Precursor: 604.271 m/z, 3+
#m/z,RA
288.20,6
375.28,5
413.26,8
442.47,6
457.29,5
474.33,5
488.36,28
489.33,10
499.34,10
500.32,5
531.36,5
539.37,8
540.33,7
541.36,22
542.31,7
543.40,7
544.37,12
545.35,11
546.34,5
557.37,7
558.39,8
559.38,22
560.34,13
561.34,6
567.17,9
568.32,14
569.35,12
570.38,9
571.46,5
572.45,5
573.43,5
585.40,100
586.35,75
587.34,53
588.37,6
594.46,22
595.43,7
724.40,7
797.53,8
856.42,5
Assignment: LRDNPQC[+57.0215]ADQEHEAK
Est. probability: 90%
Other contenders: none
Mods: carbamidomethylation on C7
Share of listed intensity explained: 8%
Cleavages seen: 4 of 14
Order not shown by the fragments: L1-N4, P5-Q6, C7-A8, D9-E13, A14-K15
Matched peaks: 499.34 is b4, 544.37 is y9^2, 568.32 is a5, 797.53 is b13^2, 856.42 is y7

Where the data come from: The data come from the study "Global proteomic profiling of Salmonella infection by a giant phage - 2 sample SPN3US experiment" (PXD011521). The digest was prepared with trypsin. Measured on LTQ Orbitrap Velos. Expect fragment mass errors of up to 0.5 m/z.